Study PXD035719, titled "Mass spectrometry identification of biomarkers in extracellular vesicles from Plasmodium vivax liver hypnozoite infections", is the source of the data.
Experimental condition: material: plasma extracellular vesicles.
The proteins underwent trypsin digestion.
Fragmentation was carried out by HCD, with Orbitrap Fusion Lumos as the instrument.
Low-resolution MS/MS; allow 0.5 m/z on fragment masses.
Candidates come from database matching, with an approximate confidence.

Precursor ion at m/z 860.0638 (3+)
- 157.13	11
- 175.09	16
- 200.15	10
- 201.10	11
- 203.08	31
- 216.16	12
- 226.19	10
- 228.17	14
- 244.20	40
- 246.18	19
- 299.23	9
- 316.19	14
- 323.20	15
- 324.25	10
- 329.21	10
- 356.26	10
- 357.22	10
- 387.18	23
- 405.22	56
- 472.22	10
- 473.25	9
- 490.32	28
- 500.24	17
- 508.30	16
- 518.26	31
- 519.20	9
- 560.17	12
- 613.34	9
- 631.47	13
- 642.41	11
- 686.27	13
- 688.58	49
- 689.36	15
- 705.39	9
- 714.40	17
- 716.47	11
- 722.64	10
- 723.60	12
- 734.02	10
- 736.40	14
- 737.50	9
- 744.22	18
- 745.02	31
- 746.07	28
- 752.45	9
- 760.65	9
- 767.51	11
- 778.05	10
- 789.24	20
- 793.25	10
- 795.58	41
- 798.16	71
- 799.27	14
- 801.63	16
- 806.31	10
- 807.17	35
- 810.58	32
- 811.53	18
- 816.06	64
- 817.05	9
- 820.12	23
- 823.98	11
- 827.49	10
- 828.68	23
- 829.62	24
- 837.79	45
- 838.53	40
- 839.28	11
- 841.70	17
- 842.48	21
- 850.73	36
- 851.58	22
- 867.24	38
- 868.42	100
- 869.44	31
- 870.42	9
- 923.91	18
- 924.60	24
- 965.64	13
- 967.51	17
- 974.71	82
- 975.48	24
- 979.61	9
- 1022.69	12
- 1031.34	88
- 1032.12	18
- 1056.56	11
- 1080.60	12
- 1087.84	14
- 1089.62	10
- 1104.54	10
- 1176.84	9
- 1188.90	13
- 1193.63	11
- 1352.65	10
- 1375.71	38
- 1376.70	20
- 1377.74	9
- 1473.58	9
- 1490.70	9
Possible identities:
1) SDSDILTNIEDPSSHVPEFSSSSK, secure
PTMs: none; Monoisotopic mass: 2577.1718 Da; Precursor mass error: -0.9 ppm; Share of listed intensity explained: 39%; Backbone bonds with an ion: 13 of 23; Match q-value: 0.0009; Precursor neutral mass: 2577.170 Da; Stretches of unproven order: S1-D2, S3-D4, P12-S14, P17-E18, F19-K24
Matched peaks:
| m/z | ion |
|---|---|
| 175.09 | a2 |
| 203.08 | b2 |
| 216.16 | y2-H2O |
| 387.18 | b4-H2O |
| 405.22 | b4 |
| 500.24 | b5-H2O |
| 518.26 | b5 |
| 519.20 | b5 isotope |
| 613.34 | b6-H2O |
| 642.41 | y6 |
| 688.58 | y13 2+ |
| 714.40 | b7-H2O |
| 806.31 | b15 2+ |
| 810.58 | y15 2+ |
| 867.24 | y16 2+ |
| 868.42 | y8 |
| 869.44 | y8 isotope |
| 923.91 | y17 2+ |
| 967.51 | y9 |
| 974.71 | y18 2+ |
| 1031.34 | y19 2+ |
| 1087.84 | y20 2+ |
| 1104.54 | y10 |
| 1188.90 | y22 2+ |
| 1375.71 | y13 |
| 1376.70 | y13 isotope |
| 1490.70 | y14 |